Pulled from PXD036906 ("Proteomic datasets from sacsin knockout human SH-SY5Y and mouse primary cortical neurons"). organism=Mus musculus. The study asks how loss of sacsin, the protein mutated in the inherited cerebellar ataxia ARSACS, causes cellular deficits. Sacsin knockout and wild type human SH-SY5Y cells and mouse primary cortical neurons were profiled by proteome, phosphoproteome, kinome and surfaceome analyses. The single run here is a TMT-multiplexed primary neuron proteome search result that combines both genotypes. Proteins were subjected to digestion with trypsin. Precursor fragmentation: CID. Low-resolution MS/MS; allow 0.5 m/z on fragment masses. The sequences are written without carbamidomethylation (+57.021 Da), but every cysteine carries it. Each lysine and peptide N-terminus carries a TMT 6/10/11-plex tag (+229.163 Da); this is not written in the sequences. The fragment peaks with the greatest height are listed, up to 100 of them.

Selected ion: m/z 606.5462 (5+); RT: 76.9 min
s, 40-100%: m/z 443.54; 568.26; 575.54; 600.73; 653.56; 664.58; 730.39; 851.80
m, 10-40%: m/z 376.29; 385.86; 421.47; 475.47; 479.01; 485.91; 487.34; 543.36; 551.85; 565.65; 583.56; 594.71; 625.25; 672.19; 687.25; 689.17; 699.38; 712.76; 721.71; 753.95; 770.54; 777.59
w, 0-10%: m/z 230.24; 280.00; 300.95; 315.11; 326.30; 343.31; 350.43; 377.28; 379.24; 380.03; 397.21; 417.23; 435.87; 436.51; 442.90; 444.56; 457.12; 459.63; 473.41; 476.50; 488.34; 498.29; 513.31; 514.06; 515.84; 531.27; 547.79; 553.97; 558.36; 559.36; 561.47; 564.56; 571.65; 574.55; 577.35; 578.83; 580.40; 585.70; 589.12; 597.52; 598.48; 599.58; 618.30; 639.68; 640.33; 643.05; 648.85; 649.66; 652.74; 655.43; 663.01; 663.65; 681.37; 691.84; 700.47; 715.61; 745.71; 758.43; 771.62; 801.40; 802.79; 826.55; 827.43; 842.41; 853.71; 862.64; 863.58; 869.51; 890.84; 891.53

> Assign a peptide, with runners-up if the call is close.
LTSPAAAEKPDLAGYEAQGARPK (near certain)

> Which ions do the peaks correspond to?
376.29 -> y1, 377.28 -> y1 13C, 421.47 -> b7++, 443.54 -> y6++, 473.41 -> y2, 479.01 -> y7++, 485.91 -> b8++, 531.27 -> b3, 543.36 -> y8++, 568.26 -> y14+++, 653.56 -> y10++, 664.58 -> b9++, 687.25 -> y15+++, 689.17 -> y11++, 699.38 -> b5, 730.39 -> y16+++, 753.95 -> y17+++, 770.54 -> b6 or b11++, 777.59 -> y18+++, 851.80 -> y14++, 862.64 -> b13++ or y21+++

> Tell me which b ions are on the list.
b3, b5, b7, b8 and b9.